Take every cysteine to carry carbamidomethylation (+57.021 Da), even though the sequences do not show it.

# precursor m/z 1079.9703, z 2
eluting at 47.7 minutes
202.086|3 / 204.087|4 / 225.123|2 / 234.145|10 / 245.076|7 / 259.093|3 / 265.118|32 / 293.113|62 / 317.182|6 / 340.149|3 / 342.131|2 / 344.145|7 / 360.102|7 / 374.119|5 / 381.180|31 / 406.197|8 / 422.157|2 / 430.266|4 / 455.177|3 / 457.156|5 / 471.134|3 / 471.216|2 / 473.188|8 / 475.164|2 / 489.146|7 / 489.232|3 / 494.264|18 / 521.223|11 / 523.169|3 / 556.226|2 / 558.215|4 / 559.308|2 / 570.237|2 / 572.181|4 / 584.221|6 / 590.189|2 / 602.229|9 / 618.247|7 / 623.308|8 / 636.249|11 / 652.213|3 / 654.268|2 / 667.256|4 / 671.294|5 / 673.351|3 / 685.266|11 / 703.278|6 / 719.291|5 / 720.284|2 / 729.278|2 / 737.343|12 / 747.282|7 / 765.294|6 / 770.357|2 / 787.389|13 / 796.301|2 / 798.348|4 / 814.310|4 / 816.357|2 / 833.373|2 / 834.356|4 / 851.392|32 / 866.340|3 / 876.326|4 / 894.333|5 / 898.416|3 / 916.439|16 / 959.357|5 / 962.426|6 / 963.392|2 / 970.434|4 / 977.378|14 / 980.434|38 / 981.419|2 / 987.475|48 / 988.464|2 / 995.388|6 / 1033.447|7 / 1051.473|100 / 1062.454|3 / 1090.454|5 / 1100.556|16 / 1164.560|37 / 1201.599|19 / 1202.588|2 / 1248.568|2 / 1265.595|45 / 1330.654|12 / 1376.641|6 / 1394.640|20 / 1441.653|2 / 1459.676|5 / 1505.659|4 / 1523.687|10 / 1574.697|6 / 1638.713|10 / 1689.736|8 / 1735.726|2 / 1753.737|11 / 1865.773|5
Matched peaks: [(234.145, "y2"), (245.076, "internal-DE"), (259.093, "internal-EE"), (265.118, "a2"), (293.113, "b2"), (317.182, "y3-CH4SO"), (344.145, "internal-LDD"), (360.102, "internal-DDE"), (374.119, "internal-DEE"), (381.180, "y3"), (406.197, "b3"), (430.266, "y4-CH4SO"), (471.216, "internal-NNEI"), (473.188, "internal-ELDD"), (475.164, "internal-DEET"), (489.146, "internal-DDEE"), (494.264, "y4"), (521.223, "b4"), (559.308, "y5-CH4SO"), (618.247, "b5-H2O"), (623.308, "y5"), (636.249, "b5"), (673.351, "y6-CH4SO"), (737.343, "y6"), (747.282, "b6-H2O"), (765.294, "b6"), (787.389, "y7-CH4SO"), (833.373, "y7-H2O"), (834.356, "y7-NH3"), (851.392, "y7"), (866.340, "a7"), (876.326, "b7-H2O"), (894.333, "b7"), (916.439, "y8-CH4SO"), (962.426, "y8-H2O"), (977.378, "b8-H2O"), (980.434, "y8"), (987.475, "y9-CH4SO"), (995.388, "b8"), (1051.473, "y9"), (1090.454, "b9-H2O"), (1100.556, "y10-CH4SO"), (1164.560, "y10"), (1201.599, "y11-CH4SO"), (1248.568, "y11-NH3"), (1265.595, "y11"), (1330.654, "y12-CH4SO"), (1376.641, "y12-H2O"), (1394.640, "y12"), (1505.659, "y13-H2O"), (1523.687, "y13"), (1638.713, "y14"), (1689.736, "y15-CH4SO"), (1735.726, "y15-H2O"), (1753.737, "y15")]
Peptide: YELDDEETIAENNEIM[+15.9949]SK, high
PTMs: oxidation on M16
Elemental formula: C89H139N21O39S
Calculated mass: 2157.9260 Da
Precursor mass error: +0.0 ppm
Protein: Septin-type G domain-containing protein (SMACR_00919, A0A8S8ZRU6)
Protein positions: 263-280
Neutral mass: 2157.926 Da

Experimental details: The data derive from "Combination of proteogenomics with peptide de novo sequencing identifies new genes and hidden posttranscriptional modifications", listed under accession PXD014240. Origin (species): Sordaria macrospora. Sample conditions: strain: R19027 (wild type); genotype: wild type; genome: PRJNA391581; material: mycelium; time: 7 days; medium: BMM liquid medium; method: trypsin digestion, pH 8. The digestion used trypsin.